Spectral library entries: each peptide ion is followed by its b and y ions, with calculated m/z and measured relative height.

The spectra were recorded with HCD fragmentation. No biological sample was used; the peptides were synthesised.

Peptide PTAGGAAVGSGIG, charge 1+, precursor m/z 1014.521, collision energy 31
199.108(0.100) = b(2)
270.145(0.160) = b(3)
327.166(0.130) = b(4)
384.188(0.080) = b(5)
455.225(0.430) = b(6)
526.262(1.000) = b(7)
560.304(0.080) = y(7)
625.330(0.430) = b(8)
769.384(0.100) = b(10)
826.405(0.140) = b(11)
939.489(0.080) = b(12)

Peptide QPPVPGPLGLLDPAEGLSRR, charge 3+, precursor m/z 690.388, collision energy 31
175.119(0.050) = y(1)
226.119(0.020) = b(2)
294.682(0.020) = y(5)²⁺
422.240(0.020) = b(4)
443.249(0.340) = y(8)²⁺
500.762(0.020) = y(9)²⁺
557.304(0.020) = y(10)²⁺
588.358(0.020) = y(5)
613.846(0.020) = y(11)²⁺
642.357(0.090) = y(12)²⁺
698.899(0.020) = y(13)²⁺
717.400(0.010) = y(6)
747.425(0.100) = y(14)²⁺
775.936(0.090) = y(15)²⁺
824.462(1.000) = y(16)²⁺
873.997(0.020) = y(17)²⁺
885.490(0.210) = y(8)
922.523(0.500) = y(18)²⁺

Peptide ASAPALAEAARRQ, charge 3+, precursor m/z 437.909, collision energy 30
147.076(0.180) = y(1)
159.076(0.080) = b(2)
301.180(0.030) = y(5)²⁺
401.220(0.070) = y(7)²⁺
457.762(0.170) = y(8)²⁺
493.281(0.330) = y(9)²⁺
541.807(1.000) = y(10)²⁺
577.325(0.330) = y(11)²⁺
620.841(0.260) = y(12)²⁺
730.395(0.020) = y(6)

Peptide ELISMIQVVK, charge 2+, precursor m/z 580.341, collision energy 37
147.113(0.300) = y(1)
243.134(0.760) = b(2)
246.181(0.280) = y(2)
345.250(0.360) = y(3)
356.218(0.030) = b(3)
473.308(0.320) = y(4)
574.291(0.020) = b(5)
586.392(0.440) = y(5)
717.433(0.270) = y(6)
804.465(1.000) = y(7)
917.549(0.260) = y(8)

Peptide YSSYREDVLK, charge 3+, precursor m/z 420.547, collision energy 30
147.113(0.400) = y(1)
251.103(0.080) = b(2)
260.197(0.140) = y(2)
359.265(0.100) = y(3)
380.222(0.010) = y(6)²⁺
461.753(0.060) = y(7)²⁺
474.292(0.020) = y(4)
505.269(0.410) = y(8)²⁺
548.785(1.000) = y(9)²⁺
901.369(0.060) = b(7)
1000.437(0.040) = b(8)